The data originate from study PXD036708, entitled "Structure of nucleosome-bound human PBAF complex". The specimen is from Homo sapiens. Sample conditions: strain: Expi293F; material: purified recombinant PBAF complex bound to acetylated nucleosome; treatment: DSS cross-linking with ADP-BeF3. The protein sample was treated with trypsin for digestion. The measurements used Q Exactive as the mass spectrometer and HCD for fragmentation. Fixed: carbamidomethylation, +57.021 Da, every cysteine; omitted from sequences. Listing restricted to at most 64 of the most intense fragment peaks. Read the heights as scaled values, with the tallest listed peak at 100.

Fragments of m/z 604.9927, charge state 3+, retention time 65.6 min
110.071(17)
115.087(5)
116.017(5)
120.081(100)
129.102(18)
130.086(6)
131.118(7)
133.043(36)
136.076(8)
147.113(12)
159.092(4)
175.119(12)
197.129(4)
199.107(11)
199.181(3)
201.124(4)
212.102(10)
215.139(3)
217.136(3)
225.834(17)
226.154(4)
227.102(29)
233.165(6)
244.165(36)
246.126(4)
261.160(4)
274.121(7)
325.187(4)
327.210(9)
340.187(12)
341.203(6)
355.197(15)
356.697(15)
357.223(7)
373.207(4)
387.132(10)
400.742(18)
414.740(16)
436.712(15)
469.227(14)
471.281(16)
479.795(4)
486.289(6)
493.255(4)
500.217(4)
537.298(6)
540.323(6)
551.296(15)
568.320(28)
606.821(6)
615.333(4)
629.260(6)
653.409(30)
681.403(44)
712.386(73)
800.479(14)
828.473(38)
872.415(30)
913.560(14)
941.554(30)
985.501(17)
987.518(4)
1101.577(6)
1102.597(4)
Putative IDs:
* LSRPNIFLCPEIEPK [secure, 99%]
Modified residues: only the fixed ones; Elemental formula: C82H133N21O23S; Calculated monoisotopic mass: 1811.9604 Da; Error: -2.3 ppm; Cleavages seen: 12 of 14; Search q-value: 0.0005; Species: Homo sapiens; Neutral mass: 1811.956 Da
Fragment annotation: [(120.081, "Imm-F"), (129.102, "y1-H2O"), (130.086, "y1-NH3"), (133.043, "Imm-C(cam)"), (147.113, "y1"), (199.107, "int. PE-CO"), (201.124, "b2"), (212.102, "int. PN"), (226.154, "y2-H2O"), (227.102, "int. PE"), (233.165, "int. IF-CO"), (244.165, "y2"), (246.126, "int. LC-CO"), (261.160, "int. IF"), (274.121, "int. LC"), (325.187, "int. PNI"), (340.187, "int. PEI"), (341.203, "b6(2+)"), (355.197, "y3-H2O"), (356.697, "y6(2+)"), (357.223, "b3"), (373.207, "y3"), (387.132, "int. CPE"), (414.740, "b7(2+)"), (436.712, "y7(2+)"), (469.227, "int. PEIE"), (471.281, "b8(2+)"), (486.289, "y4"), (493.255, "y8(2+)"), (500.217, "int. LCPE"), (540.323, "a5"), (551.296, "b9(2+)"), (568.320, "b5"), (615.333, "y5"), (653.409, "a6"), (681.403, "b6"), (712.386, "y6"), (800.479, "a7"), (828.473, "b7"), (872.415, "y7"), (913.560, "a8"), (941.554, "b8"), (985.501, "y8"), (1101.577, "b9")]